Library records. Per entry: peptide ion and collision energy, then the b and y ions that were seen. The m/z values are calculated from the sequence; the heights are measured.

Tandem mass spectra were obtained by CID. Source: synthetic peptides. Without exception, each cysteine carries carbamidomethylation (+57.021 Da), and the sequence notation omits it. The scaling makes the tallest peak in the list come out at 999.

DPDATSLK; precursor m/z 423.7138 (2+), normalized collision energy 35
Mz: 147.113; abundance: 130; ann: y1
Mz: 213.087; abundance: 270; ann: b2
Mz: 260.197; abundance: 90; ann: y2
Mz: 317.674; abundance: 30; ann: y6^2+
Mz: 328.114; abundance: 330; ann: b3
Mz: 347.229; abundance: 240; ann: y3
Mz: 366.200; abundance: 999; ann: y7^2+
Mz: 399.151; abundance: 280; ann: b4
Mz: 448.277; abundance: 460; ann: y4
Mz: 500.199; abundance: 100; ann: b5
Mz: 519.314; abundance: 410; ann: y5
Mz: 587.231; abundance: 30; ann: b6
Mz: 634.341; abundance: 909; ann: y6
Mz: 700.315; abundance: 80; ann: b7
Mz: 731.393; abundance: 20; ann: y7

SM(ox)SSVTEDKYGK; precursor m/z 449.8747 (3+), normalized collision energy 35
Mz: 235.075; abundance: 70; ann: b2
Mz: 248.150; abundance: 10; ann: y4^2+
Mz: 305.663; abundance: 40; ann: y5^2+
Mz: 367.198; abundance: 10; ann: y3
Mz: 420.709; abundance: 80; ann: y7^2+
Mz: 470.243; abundance: 30; ann: y8^2+
Mz: 513.759; abundance: 60; ann: y9^2+
Mz: 557.275; abundance: 999; ann: y10^2+
Mz: 610.320; abundance: 30; ann: y5
Mz: 630.792; abundance: 50; ann: y11^2+
Mz: 739.362; abundance: 20; ann: y6
Mz: 840.410; abundance: 10; ann: y7

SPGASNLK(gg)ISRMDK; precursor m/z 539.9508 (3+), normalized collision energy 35
Mz: 185.092; abundance: 40; ann: b2
Mz: 242.114; abundance: 20; ann: b3
Mz: 313.151; abundance: 10; ann: b4
Mz: 400.183; abundance: 10; ann: b5
Mz: 491.769; abundance: 10; ann: b9^2+
Mz: 496.271; abundance: 40; ann: y7^2+
Mz: 514.226; abundance: 20; ann: b6
Mz: 552.813; abundance: 10; ann: y8^2+
Mz: 609.835; abundance: 20; ann: y9^2+
Mz: 636.313; abundance: 20; ann: y5
Mz: 653.351; abundance: 140; ann: y10^2+
Mz: 678.856; abundance: 20; ann: b12^2+
Mz: 688.869; abundance: 160; ann: y11^2+
Mz: 717.380; abundance: 999; ann: y12^2+
Mz: 736.370; abundance: 40; ann: b13^2+
Mz: 749.397; abundance: 20; ann: y6
Mz: 765.906; abundance: 30; ann: y13^2+

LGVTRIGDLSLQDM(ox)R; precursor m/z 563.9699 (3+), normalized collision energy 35
Mz: 171.113; abundance: 44; ann: b2
Mz: 175.119; abundance: 67; ann: y1
Mz: 219.094; abundance: 22; ann: y3^2+
Mz: 270.181; abundance: 111; ann: b3
Mz: 283.124; abundance: 178; ann: y4^2+
Mz: 320.711; abundance: 33; ann: b6^2+
Mz: 322.154; abundance: 444; ann: y2
Mz: 339.666; abundance: 289; ann: y5^2+
Mz: 349.221; abundance: 11; ann: b7^2+
Mz: 371.229; abundance: 78; ann: b4
Mz: 383.182; abundance: 289; ann: y6^2+
Mz: 406.735; abundance: 178; ann: b8^2+
Mz: 437.181; abundance: 966; ann: y3
Mz: 439.724; abundance: 178; ann: y7^2+
Mz: 463.277; abundance: 411; ann: b9^2+
Mz: 497.237; abundance: 89; ann: y8^2+
Mz: 506.793; abundance: 477; ann: b10^2+
Mz: 525.748; abundance: 78; ann: y9^2+
Mz: 527.330; abundance: 244; ann: b5
Mz: 565.240; abundance: 22; ann: y4
Mz: 582.290; abundance: 133; ann: y10^2+
Mz: 627.364; abundance: 555; ann: b12^2+
Mz: 640.414; abundance: 100; ann: b6
Mz: 660.340; abundance: 189; ann: y11^2+
Mz: 678.324; abundance: 821; ann: y5
Mz: 684.878; abundance: 278; ann: b13^2+
Mz: 697.436; abundance: 100; ann: b7
Mz: 710.864; abundance: 921; ann: y12^2+
Mz: 758.395; abundance: 78; ann: b14^2+
Mz: 760.398; abundance: 833; ann: y13^2+
Mz: 765.356; abundance: 721; ann: y6
Mz: 788.909; abundance: 999; ann: y14^2+
Mz: 812.462; abundance: 344; ann: b8
Mz: 878.440; abundance: 55; ann: y7
Mz: 925.547; abundance: 344; ann: b9
Mz: 993.467; abundance: 22; ann: y8
Mz: 1012.579; abundance: 344; ann: b10
Mz: 1050.488; abundance: 11; ann: y9
Mz: 1125.663; abundance: 100; ann: b11

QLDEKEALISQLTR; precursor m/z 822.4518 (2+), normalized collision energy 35
Mz: 389.251; abundance: 10; ann: y3
Mz: 486.219; abundance: 10; ann: b4
Mz: 517.309; abundance: 20; ann: y4
Mz: 579.846; abundance: 20; ann: y10^2+
Mz: 604.341; abundance: 130; ann: y5
Mz: 644.367; abundance: 70; ann: y11^2+
Mz: 701.880; abundance: 40; ann: y12^2+
Mz: 717.425; abundance: 80; ann: y6
Mz: 814.394; abundance: 999; ann: b7
Mz: 830.509; abundance: 50; ann: y7
Mz: 901.547; abundance: 90; ann: y8
Mz: 927.478; abundance: 20; ann: b8
Mz: 1030.589; abundance: 110; ann: y9
Mz: 1040.562; abundance: 30; ann: b9
Mz: 1158.684; abundance: 40; ann: y10
Mz: 1287.727; abundance: 30; ann: y11
Mz: 1402.754; abundance: 20; ann: y12

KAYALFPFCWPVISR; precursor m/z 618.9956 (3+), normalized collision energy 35
Mz: 217.624; abundance: 10; ann: b4^2+
Mz: 262.151; abundance: 40; ann: y2
Mz: 286.182; abundance: 220; ann: y5^2+
Mz: 375.235; abundance: 100; ann: y3
Mz: 379.221; abundance: 150; ann: y6^2+
Mz: 396.226; abundance: 70; ann: b7^2+
Mz: 434.240; abundance: 10; ann: b4
Mz: 459.237; abundance: 170; ann: y7^2+
Mz: 469.760; abundance: 20; ann: b8^2+
Mz: 474.303; abundance: 110; ann: y4
Mz: 532.771; abundance: 20; ann: y8^2+
Mz: 547.324; abundance: 350; ann: b5
Mz: 549.776; abundance: 330; ann: b9^2+
Mz: 571.356; abundance: 999; ann: y5
Mz: 581.297; abundance: 609; ann: y9^2+
Mz: 642.815; abundance: 939; ann: b10^2+
Mz: 654.832; abundance: 340; ann: y10^2+
Mz: 691.342; abundance: 80; ann: b11^2+
Mz: 694.392; abundance: 360; ann: b6
Mz: 711.374; abundance: 20; ann: y11^2+
Mz: 740.876; abundance: 80; ann: b12^2+
Mz: 746.892; abundance: 20; ann: y12^2+
Mz: 757.436; abundance: 370; ann: y6
Mz: 791.445; abundance: 20; ann: b7
Mz: 797.418; abundance: 110; ann: b13^2+
Mz: 828.424; abundance: 20; ann: y13^2+
Mz: 840.934; abundance: 10; ann: b14^2+
Mz: 863.942; abundance: 30; ann: y14^2+
Mz: 917.466; abundance: 130; ann: y7
Mz: 938.513; abundance: 110; ann: b8
Mz: 1064.535; abundance: 20; ann: y8
Mz: 1098.544; abundance: 110; ann: b9
Mz: 1161.587; abundance: 10; ann: y9
Mz: 1284.623; abundance: 110; ann: b10

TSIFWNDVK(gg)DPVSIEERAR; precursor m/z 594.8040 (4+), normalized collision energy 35
Mz: 189.087; abundance: 30; ann: b2
Mz: 302.171; abundance: 10; ann: b3
Mz: 352.865; abundance: 10; ann: y9^3+
Mz: 449.239; abundance: 10; ann: b4
Mz: 471.920; abundance: 60; ann: y11^3+
Mz: 504.942; abundance: 70; ann: y12^3+
Mz: 528.793; abundance: 90; ann: y9^2+
Mz: 543.285; abundance: 30; ann: y13^3+
Mz: 581.299; abundance: 70; ann: y14^3+
Mz: 586.307; abundance: 120; ann: y10^2+
Mz: 643.326; abundance: 310; ann: y15^3+
Mz: 660.342; abundance: 10; ann: y5
Mz: 660.815; abundance: 20; ann: b10^2+
Mz: 692.348; abundance: 939; ann: y16^3+
Mz: 707.376; abundance: 90; ann: y11^2+
Mz: 730.043; abundance: 999; ann: y17^3+
Mz: 749.362; abundance: 10; ann: b6
Mz: 756.910; abundance: 30; ann: y12^2+
Mz: 759.054; abundance: 100; ann: y18^3+
Mz: 814.424; abundance: 30; ann: y13^2+
Mz: 864.389; abundance: 20; ann: b7
Mz: 871.445; abundance: 40; ann: y14^2+
Mz: 964.485; abundance: 30; ann: y15^2+

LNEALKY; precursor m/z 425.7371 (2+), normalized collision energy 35
Mz: 182.081; abundance: 999; ann: y1
Mz: 228.134; abundance: 239; ann: b2
Mz: 247.652; abundance: 22; ann: y4^2+
Mz: 310.176; abundance: 456; ann: y2
Mz: 312.174; abundance: 76; ann: y5^2+
Mz: 335.200; abundance: 250; ann: b6^2+
Mz: 357.177; abundance: 152; ann: b3
Mz: 369.195; abundance: 282; ann: y6^2+
Mz: 494.297; abundance: 261; ann: y4
Mz: 541.298; abundance: 326; ann: b5
Mz: 623.340; abundance: 597; ann: y5
Mz: 669.393; abundance: 532; ann: b6
Mz: 737.383; abundance: 163; ann: y6

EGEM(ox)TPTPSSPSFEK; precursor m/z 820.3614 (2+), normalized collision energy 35
Mz: 276.155; abundance: 20; ann: y2
Mz: 423.224; abundance: 20; ann: y3
Mz: 463.149; abundance: 30; ann: b4
Mz: 510.256; abundance: 50; ann: y4
Mz: 538.767; abundance: 10; ann: y10^2+
Mz: 564.197; abundance: 70; ann: b5
Mz: 589.290; abundance: 20; ann: y11^2+
Mz: 607.309; abundance: 300; ann: y5
Mz: 662.808; abundance: 40; ann: y12^2+
Mz: 694.341; abundance: 160; ann: y6
Mz: 727.329; abundance: 60; ann: y13^2+
Mz: 755.840; abundance: 180; ann: y14^2+
Mz: 762.297; abundance: 100; ann: b7
Mz: 781.373; abundance: 50; ann: y7
Mz: 878.425; abundance: 669; ann: y8
Mz: 946.382; abundance: 30; ann: b9
Mz: 979.473; abundance: 80; ann: y9
Mz: 1033.414; abundance: 90; ann: b10
Mz: 1076.526; abundance: 999; ann: y10
Mz: 1177.573; abundance: 150; ann: y11
Mz: 1324.609; abundance: 20; ann: y12
Mz: 1364.568; abundance: 20; ann: b13
Mz: 1493.610; abundance: 50; ann: b14

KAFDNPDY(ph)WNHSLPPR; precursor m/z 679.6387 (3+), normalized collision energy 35
Mz: 200.139; abundance: 20; ann: b2
Mz: 231.621; abundance: 10; ann: b4^2+
Mz: 272.172; abundance: 40; ann: y2
Mz: 285.174; abundance: 10; ann: y5^2+
Mz: 288.642; abundance: 20; ann: b5^2+
Mz: 347.208; abundance: 40; ann: b3
Mz: 353.703; abundance: 100; ann: y6^2+
Mz: 369.224; abundance: 699; ann: y3
Mz: 410.725; abundance: 50; ann: y7^2+
Mz: 462.235; abundance: 430; ann: b4
Mz: 482.309; abundance: 260; ann: y4
Mz: 503.764; abundance: 60; ann: y8^2+
Mz: 516.197; abundance: 20; ann: b8^2+
Mz: 569.341; abundance: 509; ann: y5
Mz: 576.278; abundance: 100; ann: b5
Mz: 609.237; abundance: 30; ann: b9^2+
Mz: 625.279; abundance: 310; ann: y9^2+
Mz: 666.258; abundance: 40; ann: b10^2+
Mz: 682.793; abundance: 20; ann: y10^2+
Mz: 706.399; abundance: 180; ann: y6
Mz: 731.319; abundance: 539; ann: y11^2+
Mz: 734.788; abundance: 170; ann: b11^2+
Mz: 778.304; abundance: 160; ann: b12^2+
Mz: 788.357; abundance: 999; ann: b7
Mz: 820.442; abundance: 110; ann: y7
Mz: 834.846; abundance: 210; ann: b13^2+
Mz: 845.854; abundance: 190; ann: y13^2+
Mz: 883.372; abundance: 30; ann: b14^2+
Mz: 919.388; abundance: 170; ann: y14^2+
Mz: 931.898; abundance: 20; ann: b15^2+
Mz: 954.907; abundance: 390; ann: y15^2+
Mz: 1006.522; abundance: 50; ann: y8
Mz: 1031.387; abundance: 70; ann: b8
Mz: 1217.466; abundance: 30; ann: b9
Mz: 1249.551; abundance: 20; ann: y9
Mz: 1331.509; abundance: 60; ann: b10
Mz: 1461.631; abundance: 10; ann: y11

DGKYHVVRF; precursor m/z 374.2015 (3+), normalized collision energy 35
Mz: 166.086; abundance: 143; ann: y1
Mz: 173.056; abundance: 48; ann: b2
Mz: 260.666; abundance: 285; ann: y4^2+
Mz: 301.151; abundance: 666; ann: b3
Mz: 322.187; abundance: 143; ann: y2
Mz: 329.195; abundance: 143; ann: y5^2+
Mz: 350.674; abundance: 285; ann: b6^2+
Mz: 410.727; abundance: 571; ann: y6^2+
Mz: 421.256; abundance: 999; ann: y3
Mz: 474.774; abundance: 381; ann: y7^2+
Mz: 478.259; abundance: 190; ann: b8^2+
Mz: 503.285; abundance: 761; ann: y8^2+
Mz: 520.324; abundance: 714; ann: y4
Mz: 601.273; abundance: 523; ann: b5